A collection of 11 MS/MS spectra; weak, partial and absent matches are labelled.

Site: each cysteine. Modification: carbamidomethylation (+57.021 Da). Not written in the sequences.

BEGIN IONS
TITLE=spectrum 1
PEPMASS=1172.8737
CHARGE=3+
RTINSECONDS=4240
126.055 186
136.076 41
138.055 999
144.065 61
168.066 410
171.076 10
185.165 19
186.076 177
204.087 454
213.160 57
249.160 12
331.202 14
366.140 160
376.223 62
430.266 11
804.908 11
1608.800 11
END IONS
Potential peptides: not identified

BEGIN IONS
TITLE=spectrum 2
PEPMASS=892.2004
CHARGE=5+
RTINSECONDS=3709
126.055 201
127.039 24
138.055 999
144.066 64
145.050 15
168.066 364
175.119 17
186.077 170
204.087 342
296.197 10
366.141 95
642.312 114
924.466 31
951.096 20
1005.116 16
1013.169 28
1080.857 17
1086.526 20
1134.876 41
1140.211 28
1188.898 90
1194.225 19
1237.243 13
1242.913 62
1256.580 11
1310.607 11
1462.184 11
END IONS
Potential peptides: not identified

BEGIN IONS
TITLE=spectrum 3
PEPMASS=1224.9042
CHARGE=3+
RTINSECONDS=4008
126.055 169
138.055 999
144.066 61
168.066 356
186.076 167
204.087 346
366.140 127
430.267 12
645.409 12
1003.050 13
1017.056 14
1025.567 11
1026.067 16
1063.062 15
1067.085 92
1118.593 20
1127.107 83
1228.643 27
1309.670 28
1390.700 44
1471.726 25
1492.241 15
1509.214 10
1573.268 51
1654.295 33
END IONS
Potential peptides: no peptide assigned

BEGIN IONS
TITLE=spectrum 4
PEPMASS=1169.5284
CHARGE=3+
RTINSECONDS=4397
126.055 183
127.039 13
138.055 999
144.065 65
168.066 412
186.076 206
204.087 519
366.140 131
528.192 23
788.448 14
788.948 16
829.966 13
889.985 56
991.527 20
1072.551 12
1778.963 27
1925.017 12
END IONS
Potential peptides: no peptide assigned

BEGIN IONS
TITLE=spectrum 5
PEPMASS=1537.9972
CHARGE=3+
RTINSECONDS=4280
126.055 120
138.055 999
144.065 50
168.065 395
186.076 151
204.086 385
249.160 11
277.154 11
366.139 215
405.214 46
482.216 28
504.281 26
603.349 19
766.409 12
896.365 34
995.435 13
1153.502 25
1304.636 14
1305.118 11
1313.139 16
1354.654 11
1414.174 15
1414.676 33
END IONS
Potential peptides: unassigned

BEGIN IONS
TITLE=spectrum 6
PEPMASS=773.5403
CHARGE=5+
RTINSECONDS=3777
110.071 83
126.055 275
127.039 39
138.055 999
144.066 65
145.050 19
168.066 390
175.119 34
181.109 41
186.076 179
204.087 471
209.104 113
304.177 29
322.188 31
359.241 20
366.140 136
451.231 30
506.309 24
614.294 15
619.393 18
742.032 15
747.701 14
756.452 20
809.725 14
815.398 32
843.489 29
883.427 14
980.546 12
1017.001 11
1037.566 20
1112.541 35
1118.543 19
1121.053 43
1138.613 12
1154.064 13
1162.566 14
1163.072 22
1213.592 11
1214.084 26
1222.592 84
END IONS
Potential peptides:
#1 HAIEYFNN(HexNAc4Hex5)NTGHSHLFALR [0.90]
Mods: an N-glycan of composition HexNAc4Hex5 on N8 | From protein: HMW kininogen-II (Kng2, Q6S9I3) | Protein positions: 161-179
Peak identities:
H immonium 110.071
oxonium HexNAc fragment 138.055
oxonium HexNAc fragment 144.066
oxonium HexNAc-2H2O 168.066
y1 175.119
a2 181.109
oxonium HexNAc-H2O 186.076
oxonium HexNAc 204.087
b2 209.104
b3-H2O 304.177
b3 322.188
y3 359.241
oxonium HexHexNAc 366.140
b4 451.231
y4 506.309
b5 614.294
y5 619.393
Y0+++ 747.701
y6 756.452
Y1+++ 815.398
y7 843.489
y8 980.546
y17++ 1017.001
y9 1037.566
Y0++ 1121.053
y10 1138.613
Y1++ 1222.592

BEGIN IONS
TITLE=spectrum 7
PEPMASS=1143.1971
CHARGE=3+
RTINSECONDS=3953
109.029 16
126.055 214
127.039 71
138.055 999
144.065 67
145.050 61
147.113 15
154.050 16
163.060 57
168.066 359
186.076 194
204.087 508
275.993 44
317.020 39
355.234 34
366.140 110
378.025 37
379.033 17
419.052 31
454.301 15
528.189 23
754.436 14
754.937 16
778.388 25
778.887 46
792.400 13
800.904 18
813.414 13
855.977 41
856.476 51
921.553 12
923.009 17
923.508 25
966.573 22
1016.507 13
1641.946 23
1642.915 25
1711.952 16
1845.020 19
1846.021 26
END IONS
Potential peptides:
#1 LLQVVYLHSNN(HexNAc4Hex6)ITK picked at isotope +1 [0.90]
Mods: an N-glycan of composition HexNAc4Hex6 on N11 | From protein: Biglycan (Bgn, P28653) | Protein positions: 302-315
Peak identities:
oxonium HexNAc fragment 138.055
oxonium HexNAc fragment 144.065
y1 147.113
oxonium HexNAc-2H2O 168.066
oxonium HexNAc-H2O 186.076
oxonium HexNAc 204.087
b3 355.234
oxonium HexHexNAc 366.140
b4 454.301
oxonium Hex2HexNAc 528.189
y7 813.414
Y1++ 923.009
Y1++ isotope 923.508
b8 966.573
Y0 1641.946
Y1 1845.020
Y1 isotope 1846.021

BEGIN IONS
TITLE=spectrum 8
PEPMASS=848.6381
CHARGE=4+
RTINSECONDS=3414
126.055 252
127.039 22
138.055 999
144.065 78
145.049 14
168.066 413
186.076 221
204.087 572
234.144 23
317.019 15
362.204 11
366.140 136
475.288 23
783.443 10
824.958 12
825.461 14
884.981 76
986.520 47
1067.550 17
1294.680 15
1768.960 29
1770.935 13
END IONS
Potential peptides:
#1 LHRLN(HexNAc5Hex5)ASIADLQSK [0.90]
Mods: an N-glycan of composition HexNAc5Hex5 on N5
Peak identities:
oxonium HexNAc fragment 138.055
oxonium HexNAc fragment 144.065
oxonium HexNAc-2H2O 168.066
oxonium HexNAc-H2O 186.076
oxonium HexNAc 204.087
y2 234.144
y3 362.204
oxonium HexHexNAc 366.140
y4 475.288
Y0++ 783.443
Y1++ 884.981
Y2++ 986.520
Y3++ 1067.550
Y1 1768.960

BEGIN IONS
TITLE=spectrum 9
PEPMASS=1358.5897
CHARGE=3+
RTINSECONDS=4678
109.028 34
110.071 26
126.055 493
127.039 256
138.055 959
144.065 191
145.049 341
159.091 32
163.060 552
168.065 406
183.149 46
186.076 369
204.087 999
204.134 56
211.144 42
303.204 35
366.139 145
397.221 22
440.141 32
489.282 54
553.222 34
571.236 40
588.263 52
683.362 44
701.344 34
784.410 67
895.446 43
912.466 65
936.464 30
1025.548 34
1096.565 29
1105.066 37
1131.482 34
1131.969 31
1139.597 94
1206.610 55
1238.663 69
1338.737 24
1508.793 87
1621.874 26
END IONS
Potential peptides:
#1 SN(HexNAc2Hex9)DTGLLGNVVNIQTGHWVGK [0.90]
Mods: an N-glycan of composition HexNAc2Hex9 on N2 | From protein: ER degradation-enhancing alpha-mannosidase-like protein 1 (Edem1, Q925U4) | Protein positions: 336-356
Peak identities:
H immonium 110.071
oxonium HexNAc fragment 138.055
oxonium HexNAc fragment 144.065
W immonium 159.091
oxonium HexNAc-2H2O 168.065
oxonium HexNAc-H2O 186.076
oxonium HexNAc 204.087
y2 204.134
y3 303.204
oxonium HexHexNAc 366.139
y4 489.282
b6-NH3 571.236
b6 588.263
y6 683.362
b7 701.344
y7 784.410
y8-NH3 895.446
y8 912.466
y9 1025.548
Y0++ 1105.066
y10 1139.597
Y1++ 1206.610
y11 1238.663
y14 1508.793
y15 1621.874

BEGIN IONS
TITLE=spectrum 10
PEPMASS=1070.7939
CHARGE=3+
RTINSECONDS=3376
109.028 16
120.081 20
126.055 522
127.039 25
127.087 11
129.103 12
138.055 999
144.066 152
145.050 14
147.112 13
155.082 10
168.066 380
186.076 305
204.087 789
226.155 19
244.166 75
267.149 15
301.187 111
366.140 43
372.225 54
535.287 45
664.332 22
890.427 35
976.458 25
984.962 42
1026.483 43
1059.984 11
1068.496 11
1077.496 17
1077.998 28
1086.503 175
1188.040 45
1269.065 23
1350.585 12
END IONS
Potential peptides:
#1 FFQNGNRTNPEEYAGPK, glycosylated (about 1241 Da of glycan, composition uncertain) [0.90]
Peak identities:
F immonium 120.081
int(GP-CO) 127.087
y1-H2O 129.103
oxonium HexNAc fragment 138.055
oxonium HexNAc fragment 144.066
y1 147.112
int(GP) 155.082
oxonium HexNAc-2H2O 168.066
oxonium HexNAc-H2O 186.076
oxonium HexNAc 204.087
y2-H2O 226.155
y2 244.166
a2 267.149
y3 301.187
oxonium HexHexNAc 366.140
y4 372.225
y5 535.287
y6 664.332
y8 890.427
Y0++ 984.962
Y1++ 1086.503
Y2++ 1188.040
Y3++ 1269.065

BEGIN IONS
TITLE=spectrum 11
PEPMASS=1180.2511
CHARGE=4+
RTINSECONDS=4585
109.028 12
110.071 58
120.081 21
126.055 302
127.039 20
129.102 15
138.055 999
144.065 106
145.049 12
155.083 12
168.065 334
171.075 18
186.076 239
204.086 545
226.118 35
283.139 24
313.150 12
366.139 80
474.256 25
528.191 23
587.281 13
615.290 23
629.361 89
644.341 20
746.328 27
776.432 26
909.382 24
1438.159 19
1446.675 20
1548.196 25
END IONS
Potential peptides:
#1 YSVQHMYFTYN(HexNAc5Hex5)LSDTEHFPNAISK [0.90]
Mods: an N-glycan of composition HexNAc5Hex5 on N11 | From protein: Lysosome-associated membrane glycoprotein 1 (Lamp1, P11438) | Protein positions: 105-128
Peak identities:
H immonium 110.071
F immonium 120.081
y1-H2O 129.102
oxonium HexNAc fragment 138.055
oxonium HexNAc fragment 144.065
oxonium HexNAc-2H2O 168.065
oxonium HexNAc-H2O 186.076
oxonium HexNAc 204.086
int(PNA) 283.139
oxonium HexHexNAc 366.139
oxonium Hex2HexNAc 528.191
b5 615.290
y6 629.361
b6 746.328
y7 776.432
b7 909.382
Y0++ 1446.675
Y1++ 1548.196

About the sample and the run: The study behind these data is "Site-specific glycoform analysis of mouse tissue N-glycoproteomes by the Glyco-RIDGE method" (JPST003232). Origin (species): Mus musculus. Tissue proteins digested, glycopeptides enriched and desialylated (sialidase), optionally fractionated on ODS; analysed on monolithic column nanoLC with LTQ Orbitrap Velos, data-dependent HCD. Recorded for this sample: material: pancreas. The protein sample was treated with trypsin for digestion. Analysis was carried out on LTQ Orbitrap Velos.